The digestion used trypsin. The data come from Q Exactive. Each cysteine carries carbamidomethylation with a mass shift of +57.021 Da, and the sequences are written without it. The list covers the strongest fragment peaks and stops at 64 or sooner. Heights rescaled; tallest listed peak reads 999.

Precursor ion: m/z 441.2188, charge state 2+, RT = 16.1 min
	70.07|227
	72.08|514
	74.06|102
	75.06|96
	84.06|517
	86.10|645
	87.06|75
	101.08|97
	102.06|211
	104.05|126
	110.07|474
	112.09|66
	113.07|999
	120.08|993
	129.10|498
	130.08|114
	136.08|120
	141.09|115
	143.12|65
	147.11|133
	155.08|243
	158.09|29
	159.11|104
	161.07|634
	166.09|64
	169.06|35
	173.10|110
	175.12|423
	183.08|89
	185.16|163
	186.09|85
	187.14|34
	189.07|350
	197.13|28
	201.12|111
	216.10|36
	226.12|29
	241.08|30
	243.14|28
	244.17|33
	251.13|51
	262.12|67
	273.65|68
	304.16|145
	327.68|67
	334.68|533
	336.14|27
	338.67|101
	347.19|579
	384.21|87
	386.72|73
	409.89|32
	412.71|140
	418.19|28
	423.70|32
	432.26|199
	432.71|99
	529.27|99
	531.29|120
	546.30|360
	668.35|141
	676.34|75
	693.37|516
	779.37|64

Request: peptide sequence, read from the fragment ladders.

A precursor at m/z 441.2188 with charge 2+ means a neutral mass of 880.423 Da.

y ladder, read from the C-terminal end, beginning with water plus a proton (19.018):
y1 175.12: +156.10 = R
y2 304.16: +129.04 = E
y3 432.26: +128.10 = K
y4 546.30: +114.04 = N
y5 693.37: +147.07 = F
MH+ minus the last y ion: 188.06 = a gap consistent with G + M, or S + T

b ladder from the N-terminus, baseline proton = 1.007:
b2 189.07: +188.06 = a gap consistent with G + M, or S + T
b3 336.14: +147.07 = F

These steps get as far as [188.06 Da]FNKER, leaving the gaps open.

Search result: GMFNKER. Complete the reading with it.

188.06 Da is GM, whose residues add up to 188.062.
Calculated mass 880.423 Da; observed 880.423 Da.

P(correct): 99%
Assigned peaks:
mz,ion
175.12,y1
304.16,y2
432.26,y3
546.30,y4
273.65,y4^2+
693.37,y5
347.19,y5^2+
412.71,y6^2+
189.07,b2
336.14,b3
158.09,y1-NH3
529.27,y4-NH3
676.34,y5-NH3
338.67,y5-NH3^2+
161.07,a2
432.71,prec-NH3^2+
87.06,imm. N
102.06,imm. E
104.05,imm. M
112.09,imm. R-NH3
120.08,imm. F